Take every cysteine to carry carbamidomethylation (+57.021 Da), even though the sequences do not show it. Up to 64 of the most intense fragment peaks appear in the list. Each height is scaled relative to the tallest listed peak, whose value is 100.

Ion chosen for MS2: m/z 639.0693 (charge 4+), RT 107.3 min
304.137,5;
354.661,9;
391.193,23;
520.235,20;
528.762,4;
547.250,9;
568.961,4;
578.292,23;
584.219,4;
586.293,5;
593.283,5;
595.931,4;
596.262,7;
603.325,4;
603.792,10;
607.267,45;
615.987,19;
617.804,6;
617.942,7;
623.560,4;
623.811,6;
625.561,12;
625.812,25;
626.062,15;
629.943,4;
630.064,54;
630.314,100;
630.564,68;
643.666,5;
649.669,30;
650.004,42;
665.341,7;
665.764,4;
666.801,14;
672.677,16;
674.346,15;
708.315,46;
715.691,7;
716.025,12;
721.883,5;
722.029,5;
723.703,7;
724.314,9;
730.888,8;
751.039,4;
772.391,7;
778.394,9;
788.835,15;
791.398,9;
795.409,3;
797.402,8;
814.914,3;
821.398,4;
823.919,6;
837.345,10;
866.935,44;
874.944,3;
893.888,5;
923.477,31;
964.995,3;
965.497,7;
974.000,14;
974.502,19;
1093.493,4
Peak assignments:
| m/z | ion |
|---|---|
| 391.193 | y3+ +SER |
| 520.235 | y4+ +E |
| 607.267 | y5+ +S |
| 304.137 | y5++ |
| 708.315 | y6+ +T |
| 354.661 | y6++ |
| 821.398 | y7+ +L |
| 617.804 | y10++ +RQE |
| 674.346 | y11++ +L |
| 730.888 | y12++ +L |
| 795.409 | y13++ +E |
| 823.919 | y14++ +G |
| 974.502 | y17++ +LST |
| 650.004 | y17+++ |
| 778.394 | y20+++ +FTH |
| 797.402 | y21+++ +G |
| 1093.493 | b10+ |
| 547.250 | b10++ |
| 603.792 | b11++ +L |
| 866.935 | b15++ |
| 578.292 | b15+++ |
| 923.477 | b16++ +L |
| 615.987 | b16+++ |
| 974.000 | b17++ +T |
| 649.669 | b17+++ |
| 665.341 | y11-H2O++ |
| 721.883 | y12-H2O++ |
| 814.914 | y14-H2O++ |
| 964.995 | b17-H2O++ |
| 965.497 | b17-H2O++ M+1 |
Sequence: YGFTHLSTGELLRQELTSESER - 0.99
Bonds covered: 13 of 21 | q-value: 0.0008 | Source protein: Adenylate kinase isoenzyme 5 (Ak5, Q920P5)

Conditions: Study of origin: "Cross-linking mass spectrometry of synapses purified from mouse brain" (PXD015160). Material from Mus musculus was analysed. Digestion protease: trypsin. For these measurements the instrument was LTQ Orbitrap and fragmentation was done by CID.